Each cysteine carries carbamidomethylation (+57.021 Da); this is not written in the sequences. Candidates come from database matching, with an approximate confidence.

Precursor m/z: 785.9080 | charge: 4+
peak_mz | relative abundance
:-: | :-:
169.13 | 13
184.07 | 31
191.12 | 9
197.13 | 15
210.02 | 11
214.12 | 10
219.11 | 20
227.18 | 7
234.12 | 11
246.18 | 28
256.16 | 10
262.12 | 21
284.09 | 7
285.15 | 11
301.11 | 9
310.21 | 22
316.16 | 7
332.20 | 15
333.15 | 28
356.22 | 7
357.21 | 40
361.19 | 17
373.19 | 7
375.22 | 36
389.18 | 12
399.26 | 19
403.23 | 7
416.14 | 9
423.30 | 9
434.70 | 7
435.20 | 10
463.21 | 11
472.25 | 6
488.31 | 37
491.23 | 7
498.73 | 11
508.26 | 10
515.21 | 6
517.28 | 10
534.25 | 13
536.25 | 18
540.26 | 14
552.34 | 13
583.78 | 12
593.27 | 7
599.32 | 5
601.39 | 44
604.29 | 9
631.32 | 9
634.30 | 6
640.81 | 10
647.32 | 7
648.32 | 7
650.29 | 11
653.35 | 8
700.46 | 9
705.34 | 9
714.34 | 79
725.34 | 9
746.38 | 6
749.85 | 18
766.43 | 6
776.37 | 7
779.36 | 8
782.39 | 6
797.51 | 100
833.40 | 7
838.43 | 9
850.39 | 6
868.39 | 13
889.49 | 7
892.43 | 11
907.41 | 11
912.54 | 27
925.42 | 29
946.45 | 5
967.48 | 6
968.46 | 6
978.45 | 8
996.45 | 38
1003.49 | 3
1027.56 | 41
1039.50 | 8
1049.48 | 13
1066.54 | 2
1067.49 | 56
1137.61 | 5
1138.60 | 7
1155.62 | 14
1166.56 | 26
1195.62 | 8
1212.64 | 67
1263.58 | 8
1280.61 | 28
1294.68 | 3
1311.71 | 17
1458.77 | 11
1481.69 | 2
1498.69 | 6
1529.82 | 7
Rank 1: YGPAFGGFAGAAVNFALAFVGQDDPVLIEVK
Confidence: 99%
Modifications: none
Mass error: +0.3 ppm
Bond coverage: 24 of 30
Peaks accounted for: 169.13 internal PV-CO, 191.12 internal AF-CO, 197.13 internal PV, 214.12 internal VN, 219.11 internal AF, 227.18 internal LI, 234.12 internal NF-CO, 246.18 y2, 256.16 internal ALA, 262.12 internal NF, 285.15 internal AVN, 301.11 internal GQD, 310.21 internal PVL, 316.16 internal PAF, 332.20 internal FAL, 333.15 internal NFA, 356.22 internal LIE, 357.21 y3-H2O, 361.19 a4, 373.19 internal GPAF, 375.22 y3, 389.18 b4, 399.26 y7(2+), 403.23 internal FALA, 416.14 internal GQDD, 423.30 internal PVLI, 488.31 y4, 508.26 a5, 536.25 b5, 552.34 internal PVLIE, 593.27 b6, 601.39 y5, 650.29 b7, 700.46 y6, 779.36 b8-H2O, 797.51 y7, 850.39 b9-H2O, 868.39 b9, 907.41 b10-H2O, 912.54 y8, 925.42 b10, 968.46 a11, 978.45 b11-H2O, 996.45 b11, 1027.56 y9, 1039.50 a12, 1049.48 b12-H2O, 1067.49 b12, 1137.61 y10-H2O, 1138.60 y10-NH3, 1155.62 y10, 1166.56 b13, 1195.62 y11-NH3, 1212.64 y11, 1263.58 b14-NH3, 1280.61 b14, 1294.68 y12-NH3, 1311.71 y12, 1458.77 y13, 1481.69 b16-NH3, 1498.69 b16, 1529.82 y14

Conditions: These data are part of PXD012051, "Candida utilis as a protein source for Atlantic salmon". The sample comes from Salmo salar. Sample conditions: material: blood plasma. Proteolytic enzyme: trypsin. Data were collected on Q Exactive.